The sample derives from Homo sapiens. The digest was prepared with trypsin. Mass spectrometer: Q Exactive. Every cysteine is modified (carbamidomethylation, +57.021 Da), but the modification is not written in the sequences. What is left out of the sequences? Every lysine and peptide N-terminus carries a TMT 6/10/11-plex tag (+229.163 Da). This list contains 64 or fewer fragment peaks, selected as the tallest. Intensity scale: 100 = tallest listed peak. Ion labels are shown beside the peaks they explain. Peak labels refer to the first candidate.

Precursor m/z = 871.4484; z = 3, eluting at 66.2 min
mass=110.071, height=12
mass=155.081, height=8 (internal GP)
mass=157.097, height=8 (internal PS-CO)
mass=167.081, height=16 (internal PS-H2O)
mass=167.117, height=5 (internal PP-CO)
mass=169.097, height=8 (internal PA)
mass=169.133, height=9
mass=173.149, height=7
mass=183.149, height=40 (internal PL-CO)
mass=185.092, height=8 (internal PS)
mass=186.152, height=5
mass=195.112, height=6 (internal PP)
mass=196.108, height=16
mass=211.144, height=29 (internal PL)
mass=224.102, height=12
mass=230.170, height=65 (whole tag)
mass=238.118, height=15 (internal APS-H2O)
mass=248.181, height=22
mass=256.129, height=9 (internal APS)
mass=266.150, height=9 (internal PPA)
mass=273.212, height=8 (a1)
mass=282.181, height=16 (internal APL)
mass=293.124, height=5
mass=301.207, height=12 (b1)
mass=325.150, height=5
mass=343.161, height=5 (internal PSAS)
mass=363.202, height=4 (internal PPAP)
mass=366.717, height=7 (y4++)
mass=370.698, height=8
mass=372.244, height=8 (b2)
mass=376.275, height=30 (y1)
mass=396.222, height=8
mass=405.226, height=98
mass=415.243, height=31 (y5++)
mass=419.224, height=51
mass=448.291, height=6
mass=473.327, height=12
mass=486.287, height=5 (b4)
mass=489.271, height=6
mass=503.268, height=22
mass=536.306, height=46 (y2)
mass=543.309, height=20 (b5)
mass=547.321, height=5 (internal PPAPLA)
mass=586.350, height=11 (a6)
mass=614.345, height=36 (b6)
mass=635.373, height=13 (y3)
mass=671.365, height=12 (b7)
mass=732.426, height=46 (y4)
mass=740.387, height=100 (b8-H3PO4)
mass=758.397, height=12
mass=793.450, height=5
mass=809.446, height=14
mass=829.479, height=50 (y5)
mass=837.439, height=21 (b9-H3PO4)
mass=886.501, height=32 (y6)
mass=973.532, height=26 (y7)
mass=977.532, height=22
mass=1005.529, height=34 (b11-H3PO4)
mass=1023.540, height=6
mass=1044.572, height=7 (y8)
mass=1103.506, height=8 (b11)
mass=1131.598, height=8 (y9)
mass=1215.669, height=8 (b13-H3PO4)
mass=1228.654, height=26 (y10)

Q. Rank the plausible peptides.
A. AAGGGAGS(+79.97)PPAPLAPSASGPPVCK (near certain, 99%)